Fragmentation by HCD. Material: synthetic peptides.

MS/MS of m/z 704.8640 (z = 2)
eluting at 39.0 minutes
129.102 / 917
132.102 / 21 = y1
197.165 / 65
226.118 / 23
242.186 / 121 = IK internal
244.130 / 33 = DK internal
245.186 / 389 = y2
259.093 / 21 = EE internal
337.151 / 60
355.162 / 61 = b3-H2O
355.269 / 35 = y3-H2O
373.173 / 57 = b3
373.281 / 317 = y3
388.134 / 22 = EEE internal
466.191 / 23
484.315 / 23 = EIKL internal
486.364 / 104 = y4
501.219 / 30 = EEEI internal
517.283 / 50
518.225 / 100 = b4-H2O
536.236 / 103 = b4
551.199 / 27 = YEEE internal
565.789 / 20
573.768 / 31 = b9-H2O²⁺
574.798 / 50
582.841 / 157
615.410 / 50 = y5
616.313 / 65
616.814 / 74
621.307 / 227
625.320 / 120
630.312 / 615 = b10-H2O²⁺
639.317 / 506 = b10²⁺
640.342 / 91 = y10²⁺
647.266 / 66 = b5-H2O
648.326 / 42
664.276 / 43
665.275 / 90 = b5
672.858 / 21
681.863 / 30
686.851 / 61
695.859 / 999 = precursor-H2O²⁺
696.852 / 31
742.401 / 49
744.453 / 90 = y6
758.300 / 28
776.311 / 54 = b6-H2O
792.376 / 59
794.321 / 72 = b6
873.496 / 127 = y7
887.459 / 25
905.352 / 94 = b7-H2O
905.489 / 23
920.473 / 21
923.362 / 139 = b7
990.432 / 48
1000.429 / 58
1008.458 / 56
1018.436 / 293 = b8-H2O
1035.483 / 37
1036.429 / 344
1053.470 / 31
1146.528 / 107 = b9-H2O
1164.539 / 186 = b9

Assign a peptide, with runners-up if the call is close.
EDKYEEEIKLL
Confidence: very high

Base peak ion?
m/z 695.859 corresponds to precursor-H2O²⁺, i.e. the whole peptide after loss of water.

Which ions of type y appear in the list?
y1, y2, y3, y4, y5, y6, y7 and y10.

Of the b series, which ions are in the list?
b3, b4, b5, b6, b7, b9 and b10.